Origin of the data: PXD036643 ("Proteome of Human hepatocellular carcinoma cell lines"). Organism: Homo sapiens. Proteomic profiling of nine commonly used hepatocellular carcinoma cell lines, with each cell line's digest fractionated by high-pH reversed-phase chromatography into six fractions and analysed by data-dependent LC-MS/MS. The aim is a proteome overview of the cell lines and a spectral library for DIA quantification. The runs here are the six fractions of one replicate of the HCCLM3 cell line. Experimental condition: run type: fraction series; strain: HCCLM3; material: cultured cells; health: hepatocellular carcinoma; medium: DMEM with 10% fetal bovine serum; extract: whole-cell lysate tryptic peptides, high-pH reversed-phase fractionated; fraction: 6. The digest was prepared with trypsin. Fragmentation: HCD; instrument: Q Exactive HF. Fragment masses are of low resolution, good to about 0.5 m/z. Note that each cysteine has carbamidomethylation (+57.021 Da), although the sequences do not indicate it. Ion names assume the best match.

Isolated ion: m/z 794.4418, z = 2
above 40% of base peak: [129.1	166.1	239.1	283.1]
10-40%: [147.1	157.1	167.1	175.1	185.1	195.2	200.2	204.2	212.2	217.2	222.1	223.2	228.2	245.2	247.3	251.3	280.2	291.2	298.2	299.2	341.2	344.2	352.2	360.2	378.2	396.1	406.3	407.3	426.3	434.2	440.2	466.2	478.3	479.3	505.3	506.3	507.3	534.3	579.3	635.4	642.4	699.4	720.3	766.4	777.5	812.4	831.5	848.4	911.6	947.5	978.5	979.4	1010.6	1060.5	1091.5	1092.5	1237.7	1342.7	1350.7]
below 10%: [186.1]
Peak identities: 147.1 (y1 +K), 360.2 (y3 +NV), 507.3 (y4 +F), 635.4 (y5 +Q), 978.5 (y9), 1091.5 (y10 +L), 200.2 (b2 +AK), 1342.7 (b13), 129.1 (y1-H2O), 228.2 (y2-H2O), 280.2 (b3-NH3), 979.4 (y9 13C)
Sequence: AKPSLLGSAQQFNVK [0.90]
Modified residues: none
Calculated mass: 1586.8780 Da
Mass error: -5.7 ppm
Intensity explained: 18%
Cleavages seen: 8 of 14
From protein: Synaptotagmin-13 (SYT13, Q7L8C5)
Protein's organism: Homo sapiens
Measured neutral mass: 1586.869 Da
Residues the ladder does not order: A1-K2, P3-L5, G7-Q10